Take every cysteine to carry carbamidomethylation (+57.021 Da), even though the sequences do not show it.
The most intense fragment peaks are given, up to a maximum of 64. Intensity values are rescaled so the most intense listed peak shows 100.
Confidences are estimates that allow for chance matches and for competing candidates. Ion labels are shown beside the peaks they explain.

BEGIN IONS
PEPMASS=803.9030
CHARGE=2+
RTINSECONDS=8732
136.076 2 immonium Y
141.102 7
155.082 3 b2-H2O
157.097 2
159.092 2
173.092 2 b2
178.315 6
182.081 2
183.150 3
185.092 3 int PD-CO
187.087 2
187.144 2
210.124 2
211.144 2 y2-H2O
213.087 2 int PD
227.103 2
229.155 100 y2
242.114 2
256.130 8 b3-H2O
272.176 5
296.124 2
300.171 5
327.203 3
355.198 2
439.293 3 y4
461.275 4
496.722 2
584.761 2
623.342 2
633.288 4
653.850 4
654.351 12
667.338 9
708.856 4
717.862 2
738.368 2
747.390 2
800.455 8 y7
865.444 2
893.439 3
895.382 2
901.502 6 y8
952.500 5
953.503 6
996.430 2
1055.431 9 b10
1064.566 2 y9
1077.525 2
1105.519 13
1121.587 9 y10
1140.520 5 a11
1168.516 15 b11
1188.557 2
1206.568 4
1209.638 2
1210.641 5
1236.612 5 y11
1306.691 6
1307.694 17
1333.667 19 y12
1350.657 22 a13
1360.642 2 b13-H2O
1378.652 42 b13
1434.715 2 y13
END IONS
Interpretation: ATTPDGYTPELPLPL with a sodium ion in place of a proton (+21.982 Da) (unlocalised)
Probability correct: 90%
Next best: none in contention
Protein: Desmocollin-2 (DSC2, Q02487)
Location: 215-229
Species: Homo sapiens

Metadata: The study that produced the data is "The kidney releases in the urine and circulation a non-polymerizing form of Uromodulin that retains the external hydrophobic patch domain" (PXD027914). The material is from Homo sapiens. Recorded for this sample: method: Orbitrap Fusion Lumos, chymotrypsin digest, EThcD. Proteolysis was carried out with chymotrypsin. Dissociation method: HCD.